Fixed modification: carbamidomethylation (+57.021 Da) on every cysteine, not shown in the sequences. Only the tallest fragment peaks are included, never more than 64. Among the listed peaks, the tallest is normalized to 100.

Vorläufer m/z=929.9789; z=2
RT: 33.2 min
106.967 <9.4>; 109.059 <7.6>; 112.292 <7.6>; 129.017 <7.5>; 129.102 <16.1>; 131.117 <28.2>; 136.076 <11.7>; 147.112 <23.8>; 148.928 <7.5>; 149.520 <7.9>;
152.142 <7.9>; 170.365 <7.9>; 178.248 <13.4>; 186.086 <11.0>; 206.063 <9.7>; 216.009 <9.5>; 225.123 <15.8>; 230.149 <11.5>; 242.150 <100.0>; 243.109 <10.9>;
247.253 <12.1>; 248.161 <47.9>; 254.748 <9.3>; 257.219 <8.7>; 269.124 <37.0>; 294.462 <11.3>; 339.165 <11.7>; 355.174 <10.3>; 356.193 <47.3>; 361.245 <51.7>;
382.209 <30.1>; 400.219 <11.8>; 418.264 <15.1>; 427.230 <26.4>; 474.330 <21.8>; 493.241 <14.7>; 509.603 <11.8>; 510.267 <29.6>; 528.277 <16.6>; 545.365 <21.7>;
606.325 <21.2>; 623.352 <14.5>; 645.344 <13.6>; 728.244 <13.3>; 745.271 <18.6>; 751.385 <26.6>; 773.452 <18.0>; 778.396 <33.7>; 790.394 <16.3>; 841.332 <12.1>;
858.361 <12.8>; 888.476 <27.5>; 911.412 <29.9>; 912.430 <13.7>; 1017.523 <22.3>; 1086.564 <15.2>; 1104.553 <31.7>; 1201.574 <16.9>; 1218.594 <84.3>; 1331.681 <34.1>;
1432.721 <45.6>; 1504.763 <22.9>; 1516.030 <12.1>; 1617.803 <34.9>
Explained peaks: y1 at 147.112; y2 at 248.161; y3 at 361.245; y4 at 474.330; y5 at 545.365; y7 at 773.452; y8 at 888.476; y9 at 1017.523; y10 at 1104.553; y11 at 1218.594; y12 at 1331.681; y13 at 1432.721; y15 at 1617.803; b2 at 242.150; b3 at 356.193; b4 at 427.230; b5 at 528.277; y1-18 at 129.102; y2-18 at 230.149; y11-17 at 1201.574; b2-17 at 225.123; b3-17 at 339.165; b5-18 at 510.267; b6-18 at 623.352; internal-NA at 186.086; internal-QN at 243.109; internal-NATI at 400.219
Matches:
1. LQNATINSEDNNAILTK: confident, 99%
Modifications: none; Theoretical neutral mass: 1857.9432 Da; Mass error: +0.0 ppm; Intensity explained: 59%; Bond coverage: 14 of 16; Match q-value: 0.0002; Observed mass: 1857.943 Da

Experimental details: The origin of the sample is Prevotella intermedia ATCC 25611 = DSM 20706. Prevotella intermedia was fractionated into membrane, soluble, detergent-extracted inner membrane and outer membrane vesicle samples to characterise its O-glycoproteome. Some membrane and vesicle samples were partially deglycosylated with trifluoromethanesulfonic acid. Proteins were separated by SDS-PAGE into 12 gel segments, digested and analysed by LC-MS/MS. The sample: strain: ATCC 25611. The digesting enzyme was trypsin. Run on Orbitrap Fusion Lumos.